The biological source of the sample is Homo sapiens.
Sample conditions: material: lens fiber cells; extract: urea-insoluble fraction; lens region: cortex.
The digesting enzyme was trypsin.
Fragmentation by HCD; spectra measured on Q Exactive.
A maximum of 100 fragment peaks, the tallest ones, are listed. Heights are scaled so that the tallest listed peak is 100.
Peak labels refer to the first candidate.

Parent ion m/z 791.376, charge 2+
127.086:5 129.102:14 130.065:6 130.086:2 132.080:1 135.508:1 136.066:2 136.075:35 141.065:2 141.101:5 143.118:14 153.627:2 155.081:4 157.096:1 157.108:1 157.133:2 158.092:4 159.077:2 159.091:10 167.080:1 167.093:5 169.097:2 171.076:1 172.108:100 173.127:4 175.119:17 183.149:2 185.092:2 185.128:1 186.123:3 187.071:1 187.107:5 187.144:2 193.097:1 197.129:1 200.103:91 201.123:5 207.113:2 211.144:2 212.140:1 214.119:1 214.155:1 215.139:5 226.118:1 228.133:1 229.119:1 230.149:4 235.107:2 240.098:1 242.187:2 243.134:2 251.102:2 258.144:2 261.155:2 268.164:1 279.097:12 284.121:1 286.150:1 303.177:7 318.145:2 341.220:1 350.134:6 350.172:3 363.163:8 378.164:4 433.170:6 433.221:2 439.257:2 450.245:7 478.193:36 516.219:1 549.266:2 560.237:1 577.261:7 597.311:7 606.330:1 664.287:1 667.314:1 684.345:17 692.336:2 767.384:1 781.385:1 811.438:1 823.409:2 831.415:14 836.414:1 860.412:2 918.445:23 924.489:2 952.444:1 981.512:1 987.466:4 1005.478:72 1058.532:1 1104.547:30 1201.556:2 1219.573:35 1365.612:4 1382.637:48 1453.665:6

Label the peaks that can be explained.
136.075 = imm(Y); 157.108 = y1-H2O; 158.092 = y1-NH3; 169.097 = int. VS-H2O; 172.108 = a2; 175.119 = y1; 187.107 = int. VS; 200.103 = b2; 207.113 = int. AY-CO; 235.107 = int. AY; 251.102 = int. YD-CO; 279.097 = int. YD; 286.150 = y2-NH3; 303.177 = y2; 350.134 = int. AYD; 363.163 = b3; 378.164 = int. YDV; 433.221 = y3-NH3; 450.245 = y3; 478.193 = b4; 549.266 = a5; 577.261 = b5; 597.311 = y4; 664.287 = b6; 667.314 = y5-NH3; 684.345 = y5; 831.415 = y6; 918.445 = y7; 987.466 = y8-H2O; 1005.478 = y8; 1104.547 = y9; 1201.556 = y10-H2O; 1219.573 = y10; 1365.612 = y11-NH3; 1382.637 = y11; 1453.665 = y12

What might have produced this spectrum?
- (cam)-AAYDVSSFSFFQR (0.85)

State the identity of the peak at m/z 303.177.
m/z 303.177 is labelled y2, which refers to the last 2 residues (QR), charge 1+.